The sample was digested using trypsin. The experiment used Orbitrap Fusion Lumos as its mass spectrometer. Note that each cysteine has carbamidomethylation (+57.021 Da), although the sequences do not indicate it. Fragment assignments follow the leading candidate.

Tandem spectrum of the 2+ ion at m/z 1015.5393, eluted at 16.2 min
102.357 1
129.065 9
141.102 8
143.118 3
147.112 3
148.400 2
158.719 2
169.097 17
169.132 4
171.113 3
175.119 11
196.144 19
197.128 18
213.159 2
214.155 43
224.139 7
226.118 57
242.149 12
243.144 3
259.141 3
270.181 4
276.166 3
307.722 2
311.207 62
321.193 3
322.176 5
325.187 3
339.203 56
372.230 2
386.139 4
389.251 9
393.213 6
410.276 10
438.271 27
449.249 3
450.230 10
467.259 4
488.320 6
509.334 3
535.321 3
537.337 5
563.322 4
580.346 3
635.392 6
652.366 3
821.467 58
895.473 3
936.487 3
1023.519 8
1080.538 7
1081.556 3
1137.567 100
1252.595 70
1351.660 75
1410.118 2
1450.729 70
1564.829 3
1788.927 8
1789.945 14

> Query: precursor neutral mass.
It comes to 2029.064 Da, via (m/z − 1.00728) × 2.

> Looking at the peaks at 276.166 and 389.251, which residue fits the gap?
The two peaks differ by 113.085; this matches leucine or isoleucine (L/I), residue mass 113.084.

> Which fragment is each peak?
m/z 175.119: y1
m/z 276.166: y2
m/z 389.251: y3
m/z 488.320: y4
m/z 635.392: y5
m/z 821.467: y6
m/z 936.487: y7
m/z 1023.519: y8
m/z 1080.538: y9
m/z 1137.567: y10
m/z 1252.595: y11
m/z 1351.660: y12
m/z 1450.729: y13
m/z 1788.927: y17
m/z 242.149: b2
m/z 339.203: b3
m/z 467.259: b5
m/z 580.346: b6
m/z 259.141: y2-NH3
m/z 224.139: b2-H2O
m/z 321.193: b3-H2O
m/z 322.176: b3-NH3
m/z 393.213: b4-NH3
m/z 449.249: b5-H2O
m/z 450.230: b5-NH3
m/z 563.322: b6-NH3
m/z 214.155: a2
m/z 311.207: a3
m/z 129.065: AG internal
m/z 141.102: PA-CO internal
m/z 143.118: GI-CO internal
m/z 169.097: PA internal
m/z 171.113: GI internal
m/z 213.159: IV internal
m/z 226.118: PAG internal
m/z 270.181: GIV internal
m/z 438.271: PAGIV internal
m/z 537.337: PAGIVV internal
m/z 1789.945: y17 isotope

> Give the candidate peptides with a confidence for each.
QIPAGIVVDGGSDWFVLTR
Certainty: firm, 99%

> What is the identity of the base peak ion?
The annotation at m/z 1137.567 is y10, which stands for the last 10 residues (GGSDWFVLTR), charge 1+.

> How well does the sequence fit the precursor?
The calculated value is m/z 1015.5389, and the resulting error is +0.4 ppm.

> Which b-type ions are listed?
b2, b3, b5 and b6.